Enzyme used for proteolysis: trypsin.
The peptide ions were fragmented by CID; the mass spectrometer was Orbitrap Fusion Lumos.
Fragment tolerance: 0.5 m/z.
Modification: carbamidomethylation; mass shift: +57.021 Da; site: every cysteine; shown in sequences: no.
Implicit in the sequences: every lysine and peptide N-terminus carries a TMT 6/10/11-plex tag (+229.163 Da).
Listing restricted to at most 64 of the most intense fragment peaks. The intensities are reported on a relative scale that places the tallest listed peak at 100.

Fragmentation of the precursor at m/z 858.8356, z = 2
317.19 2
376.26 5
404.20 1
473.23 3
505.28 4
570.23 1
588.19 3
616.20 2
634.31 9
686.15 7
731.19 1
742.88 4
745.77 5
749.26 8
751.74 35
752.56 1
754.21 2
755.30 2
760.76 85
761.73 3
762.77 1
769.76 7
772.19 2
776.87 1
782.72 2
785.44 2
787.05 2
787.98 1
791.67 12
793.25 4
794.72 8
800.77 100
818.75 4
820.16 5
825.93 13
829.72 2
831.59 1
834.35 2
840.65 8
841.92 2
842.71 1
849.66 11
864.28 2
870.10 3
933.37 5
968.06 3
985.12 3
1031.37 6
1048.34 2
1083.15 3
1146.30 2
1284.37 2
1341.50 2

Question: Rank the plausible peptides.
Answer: SSS[Phospho]DS[Phospho]DDEEK (strong); alternatively SS[Phospho]SDS[Phospho]DDEEK (very weak)

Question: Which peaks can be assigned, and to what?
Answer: b1+ = 317.19, b2+ = 404.20, b3-H3PO4+ = 473.23, y2+ = 505.28, b4-H3PO4+ = 588.19, y3+ = 634.31, b4+ = 686.15, y4+ = 749.26, b5-H3PO4+ = 755.30, parent-H2O++ = 849.66, y6-H3PO4+ = 933.37, y6+ = 1031.37, y7-H3PO4+ = 1048.34, b7+ = 1083.15, y7+ = 1146.30, b9+ = 1341.50

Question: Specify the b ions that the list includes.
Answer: b1, b2, b4, b7 and b9.

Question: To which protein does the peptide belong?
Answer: Pre-mRNA-splicing factor SLU7 (SLU7, O95391), residues 511 to 520.

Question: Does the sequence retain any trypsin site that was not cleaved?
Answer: The peptide contains none.

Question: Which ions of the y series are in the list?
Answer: y2, y3, y4, y6 and y7.